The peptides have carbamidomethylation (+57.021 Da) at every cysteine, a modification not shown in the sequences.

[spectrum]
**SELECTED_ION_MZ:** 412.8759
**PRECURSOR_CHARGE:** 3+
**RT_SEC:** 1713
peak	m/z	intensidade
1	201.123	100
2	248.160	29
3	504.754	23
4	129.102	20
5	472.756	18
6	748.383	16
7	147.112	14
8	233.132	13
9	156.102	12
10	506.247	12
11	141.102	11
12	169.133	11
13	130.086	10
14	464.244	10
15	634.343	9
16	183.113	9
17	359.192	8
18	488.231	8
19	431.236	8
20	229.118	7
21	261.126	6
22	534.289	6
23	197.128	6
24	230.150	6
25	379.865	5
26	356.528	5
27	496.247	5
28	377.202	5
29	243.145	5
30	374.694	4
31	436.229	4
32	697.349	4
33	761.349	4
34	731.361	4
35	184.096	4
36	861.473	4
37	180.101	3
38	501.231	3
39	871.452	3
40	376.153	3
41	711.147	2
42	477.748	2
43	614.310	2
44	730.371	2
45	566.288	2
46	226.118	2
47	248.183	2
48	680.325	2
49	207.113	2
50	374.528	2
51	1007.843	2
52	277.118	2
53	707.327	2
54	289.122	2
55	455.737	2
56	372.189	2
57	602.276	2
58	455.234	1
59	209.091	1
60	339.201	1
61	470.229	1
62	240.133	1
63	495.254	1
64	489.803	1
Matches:
1. DIM[+15.9949]LNKEETK	high, 99%
Modifications: oxidation on M3
Taxon: Homo sapiens
Neutral mass: 1235.606 Da
Residues the ladder does not order: D1-I2
Fragment annotation:
ion	m/z
y1-H2O	129.102
y1-NH3	130.086
y1	147.112
y3-H2O^2	180.101
a2	201.123
b2	229.118
y2-H2O	230.150
int IM[+15.9949]-CO	233.132
int NK	243.145
y2	248.160
int IM[+15.9949]	261.126
y3-H2O	359.192
int NKE	372.189
y6^2	374.694
b3	376.153
y3	377.202
y7^2	431.236
y8-CH4SO^2	472.756
y4-H2O	488.231
y8-NH3^2	496.247
int NKEE	501.231
y8^2	504.754
y4	506.247
y5	634.343
y6-H2O	730.371
y6	748.383
y7	861.473

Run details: Species: Homo sapiens. The peptides result from digestion with trypsin. Fragment ions were generated by HCD.